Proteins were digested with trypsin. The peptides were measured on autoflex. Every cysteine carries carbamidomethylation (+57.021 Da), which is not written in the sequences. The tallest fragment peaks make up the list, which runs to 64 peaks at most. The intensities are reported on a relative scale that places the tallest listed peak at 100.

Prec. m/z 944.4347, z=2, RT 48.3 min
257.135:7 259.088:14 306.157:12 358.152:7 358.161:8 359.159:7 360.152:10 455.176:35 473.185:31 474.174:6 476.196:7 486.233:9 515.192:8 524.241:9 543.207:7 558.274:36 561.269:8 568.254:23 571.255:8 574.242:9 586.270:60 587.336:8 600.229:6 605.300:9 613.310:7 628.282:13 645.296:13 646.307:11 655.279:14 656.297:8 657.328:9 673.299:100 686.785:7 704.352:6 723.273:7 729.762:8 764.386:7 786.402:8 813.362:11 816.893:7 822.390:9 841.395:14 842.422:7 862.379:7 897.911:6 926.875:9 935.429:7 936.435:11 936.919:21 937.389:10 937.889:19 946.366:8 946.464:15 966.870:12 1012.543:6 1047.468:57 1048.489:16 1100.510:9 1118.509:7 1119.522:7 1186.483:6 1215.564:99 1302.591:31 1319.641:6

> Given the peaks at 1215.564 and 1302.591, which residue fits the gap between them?
Between the peaks lies a gap of 87.027, matching serine (S), for which the residue mass is 87.032.

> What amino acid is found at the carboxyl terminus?
R = arginine.

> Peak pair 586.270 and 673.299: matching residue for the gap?
Gap of 87.029 observed, consistent with residue mass 87.032 for serine (S).

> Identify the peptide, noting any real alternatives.
EEVDLSPAPESEVEAMR (99%)

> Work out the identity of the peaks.
| m/z | ion |
|---|---|
| 306.157 | y2 +MR |
| 605.300 | y5 +VEA |
| 1047.468 | y9 |
| 524.241 | y9++ |
| 1118.509 | y10 +A |
| 1215.564 | y11 +P |
| 1302.591 | y12 +S |
| 259.088 | b2 +EE |
| 358.161 | b3 +V |
| 473.185 | b4 +D |
| 586.270 | b5 +L |
| 673.299 | b6 +S |
| 841.395 | b8 +PA |
| 1100.510 | y10-H2O |
| 455.176 | b4-H2O |
| 568.254 | b5-H2O |
| 655.279 | b6-H2O |
| 558.274 | a5 |
| 935.429 | prec-H2O++ |
| 1119.522 | y10 iso1 |

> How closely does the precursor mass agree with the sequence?
Calc. m/z 944.4357, error -1.0 ppm.

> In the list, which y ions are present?
y2, y5, y9, y10, y11 and y12.

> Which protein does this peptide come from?
Protein AAR2 homolog (AAR2, Q9Y312), residues 96 to 112.